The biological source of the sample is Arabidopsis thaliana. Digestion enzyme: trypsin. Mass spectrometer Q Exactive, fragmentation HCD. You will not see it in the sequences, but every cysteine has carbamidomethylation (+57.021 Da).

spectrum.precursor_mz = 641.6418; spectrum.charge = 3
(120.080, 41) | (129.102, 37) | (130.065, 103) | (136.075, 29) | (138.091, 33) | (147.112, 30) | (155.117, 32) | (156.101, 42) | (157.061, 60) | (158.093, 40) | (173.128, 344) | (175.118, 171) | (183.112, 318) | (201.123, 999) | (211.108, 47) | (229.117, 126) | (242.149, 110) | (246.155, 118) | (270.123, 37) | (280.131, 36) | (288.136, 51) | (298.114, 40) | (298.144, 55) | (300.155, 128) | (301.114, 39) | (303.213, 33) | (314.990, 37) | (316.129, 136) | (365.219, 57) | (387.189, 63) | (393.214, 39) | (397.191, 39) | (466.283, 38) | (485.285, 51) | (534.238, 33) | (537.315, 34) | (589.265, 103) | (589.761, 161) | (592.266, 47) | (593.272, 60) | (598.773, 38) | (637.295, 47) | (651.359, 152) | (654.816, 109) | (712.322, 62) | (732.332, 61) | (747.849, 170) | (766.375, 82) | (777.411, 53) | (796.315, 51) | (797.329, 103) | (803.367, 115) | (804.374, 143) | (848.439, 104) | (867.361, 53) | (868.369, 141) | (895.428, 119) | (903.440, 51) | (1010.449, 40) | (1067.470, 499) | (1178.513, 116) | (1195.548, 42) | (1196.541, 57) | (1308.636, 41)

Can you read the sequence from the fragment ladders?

The precursor ion (m/z 641.6418, charge 3+) has a neutral mass of 1921.904 Da.

Reading the y ions from the C-terminus, with water plus a proton (19.018) as the start:
y1 147.112: +128.094 = K
y2 303.213: +156.101 = R
y3 466.283: +163.070 = Y
y4 537.315: +71.032 = A
y5 651.359: +114.044 = N
y6 766.375: +115.016 = D
y7 895.428: +129.053 = E
y8 1010.449: +115.021 = D
y9 1067.470: +57.021 = G
y10 1195.548: +128.078 = Q
y11 1308.636: +113.088 = L/I
Last y ion to MH+: 614.27 = a gap that this step does not resolve

From these steps alone: <gap 614.27>LQGDEDNAYRK. L is written for L/I.

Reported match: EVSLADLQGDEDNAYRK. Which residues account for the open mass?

EVSLAD accounts for the 614.27 gap (calc. 614.291).
Calculated mass 1921.902 Da; observed 1921.904 Da.

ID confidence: 99%
Marked peaks:
147.112  y1
303.213  y2
466.283  y3
537.315  y4
651.359  y5
766.375  y6
895.428  y7
1010.449  y8
1067.470  y9
534.238  y9²⁺
1195.548  y10
1308.636  y11
654.816  y11²⁺
712.322  y12²⁺
747.849  y13²⁺
804.374  y14²⁺
229.117  b2
129.102  y1-H2O
1178.513  y10-NH3
589.265  y10-H2O²⁺
589.761  y10-NH3²⁺
211.108  b2-H2O
298.144  b3-H2O
201.123  a2
242.149  internal-LQ
300.155  internal-LAD
301.114  internal-QGD
387.189  internal-SLAD
136.075  Imm-Y
1196.541  y10+i